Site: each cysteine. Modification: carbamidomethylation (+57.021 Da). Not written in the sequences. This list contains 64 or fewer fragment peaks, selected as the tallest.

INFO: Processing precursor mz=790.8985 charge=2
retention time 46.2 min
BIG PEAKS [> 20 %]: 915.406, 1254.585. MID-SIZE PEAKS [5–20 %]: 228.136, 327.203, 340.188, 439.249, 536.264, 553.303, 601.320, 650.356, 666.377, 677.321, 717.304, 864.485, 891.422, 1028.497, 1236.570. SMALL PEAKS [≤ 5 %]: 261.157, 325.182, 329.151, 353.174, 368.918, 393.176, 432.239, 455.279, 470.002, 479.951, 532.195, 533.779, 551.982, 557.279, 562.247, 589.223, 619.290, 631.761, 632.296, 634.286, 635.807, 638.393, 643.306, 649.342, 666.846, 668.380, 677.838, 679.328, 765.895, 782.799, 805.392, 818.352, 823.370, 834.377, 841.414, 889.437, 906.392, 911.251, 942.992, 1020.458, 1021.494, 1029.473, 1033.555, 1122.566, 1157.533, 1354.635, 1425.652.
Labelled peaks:
1254.585  y11
915.406  y8
327.203  b3
1028.497  y9
717.304  y6
228.136  b2
666.377  b6
553.303  b5
864.485  b8
340.188  internal-PEL
1236.570  y11-18
818.352  y7
261.157  y2
1157.533  y10
619.290  y11-17^2
Hits: {"INVPELPTPDEDNK": "99%"}
Modified residues: none
Theoretical neutral mass: 1579.7730 Da
Precursor error: +6.0 ppm
Backbone bonds with an ion: 8 of 13
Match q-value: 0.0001
Organism: Homo sapiens
Precursor neutral mass: 1579.782 Da

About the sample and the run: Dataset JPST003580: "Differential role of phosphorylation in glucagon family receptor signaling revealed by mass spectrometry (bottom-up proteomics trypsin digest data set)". The sample analysed here came from Homo sapiens. Sample details: strain: FreeStyle 293-F; material: cells; treatment: vehicle (DMSO); time: 10 min. Protein digestion was performed with trypsin.